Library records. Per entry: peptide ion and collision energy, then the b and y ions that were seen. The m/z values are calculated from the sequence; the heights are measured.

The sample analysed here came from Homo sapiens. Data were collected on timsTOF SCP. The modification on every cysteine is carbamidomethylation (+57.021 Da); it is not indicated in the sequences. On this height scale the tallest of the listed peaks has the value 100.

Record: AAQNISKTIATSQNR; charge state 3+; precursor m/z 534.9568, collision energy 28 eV
289.162, 23 (y2)
303.154, 16 (y5^2+)
357.201, 37 (b7^2+)
385.183, 56 (b4)
395.214, 29 (y7^2+)
417.220, 35 (y3)
498.267, 37 (b5)
504.252, 39 (y4)
550.309, 22 (b11^2+)
553.302, 19 (y10^2+)
585.299, 39 (b6)
605.300, 83 (y5)
609.844, 29 (y11^2+)
657.854, 31 (b13^2+)
666.865, 35 (y12^2+)
676.337, 100 (y6)
713.394, 19 (b7)
714.876, 27 (b14^2+)
730.894, 32 (y13^2+)
766.413, 33 (y14^2+)
789.421, 22 (y7)
814.442, 53 (b8)
890.469, 57 (y8)
927.526, 5 (b9)
1018.564, 4 (y9)
1105.596, 17 (y10)

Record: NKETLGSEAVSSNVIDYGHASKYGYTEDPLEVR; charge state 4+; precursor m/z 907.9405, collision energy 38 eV
274.187, 100 (y2)
403.230, 73 (y3)
465.730, 37 (b9^2+)
473.235, 38 (b4)
515.264, 59 (b10^2+)
586.320, 79 (b5)
613.367, 49 (y5)
643.341, 41 (b6)
659.318, 86 (b13^2+)
671.320, 54 (y11^2+)
708.852, 58 (b14^2+)
728.394, 18 (y6)
730.373, 43 (b7)
822.907, 42 (b16^2+)
857.436, 25 (y7)
859.416, 34 (b8)
930.453, 77 (b9)
992.974, 54 (y17^2+)
1029.521, 8 (b10)
1178.569, 8 (y10)
1416.697, 41 (b14)

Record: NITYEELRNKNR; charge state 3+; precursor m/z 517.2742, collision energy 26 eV
400.746, 34 (y6^2+)
417.257, 21 (y3)
465.267, 22 (y7^2+)
492.245, 33 (b4)
529.789, 23 (y8^2+)
531.300, 35 (y4)
611.320, 80 (y9^2+)
661.844, 100 (y10^2+)
718.386, 16 (y11^2+)

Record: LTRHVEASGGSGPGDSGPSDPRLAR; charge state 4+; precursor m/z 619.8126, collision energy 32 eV
304.187, 60 (b5^2+)
306.701, 85 (y5^2+)
359.240, 67 (y3)
368.709, 52 (b6^2+)
371.240, 100 (b3)
404.227, 76 (b7^2+)
476.254, 59 (b9^2+)
484.767, 71 (y9^2+)
508.299, 43 (b4)
528.283, 82 (y10^2+)
548.281, 59 (b11^2+)
585.797, 50 (y11^2+)
607.367, 51 (b5)
612.394, 97 (y5)
614.307, 45 (y12^2+)
662.834, 74 (y13^2+)
734.861, 84 (y15^2+)
736.410, 69 (b6)
791.882, 61 (y17^2+)
894.479, 18 (b8)
935.438, 35 (y20^2+)

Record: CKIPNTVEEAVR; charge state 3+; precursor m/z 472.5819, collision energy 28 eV
289.133, 83 (b2)
345.224, 37 (y3)
402.217, 37 (y7^2+)
402.217, 100 (b3)
474.267, 15 (y4)
499.270, 63 (b4)
564.306, 46 (y10^2+)
603.310, 72 (y5)
613.313, 30 (b5)
702.378, 25 (y6)
714.360, 68 (b6)
813.429, 33 (b7)

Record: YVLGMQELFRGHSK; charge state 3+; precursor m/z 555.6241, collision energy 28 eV
263.139, 84 (b2)
428.225, 62 (y4)
564.285, 34 (b5)
584.326, 40 (y5)
616.814, 46 (y10^2+)
619.324, 19 (b10^2+)
645.325, 37 (y11^2+)
701.867, 100 (y12^2+)
731.395, 15 (y6)
844.479, 33 (y7)
973.521, 33 (y8)

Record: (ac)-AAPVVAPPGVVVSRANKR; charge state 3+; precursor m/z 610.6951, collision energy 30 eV
282.145, 36 (b3)
381.213, 45 (b4)
480.282, 34 (b5)
551.319, 16 (b6)
591.857, 38 (y11^2+)
640.383, 85 (y12^2+)
675.902, 100 (y13^2+)
725.436, 45 (y14^2+)
774.970, 26 (y15^2+)
823.497, 17 (y16^2+)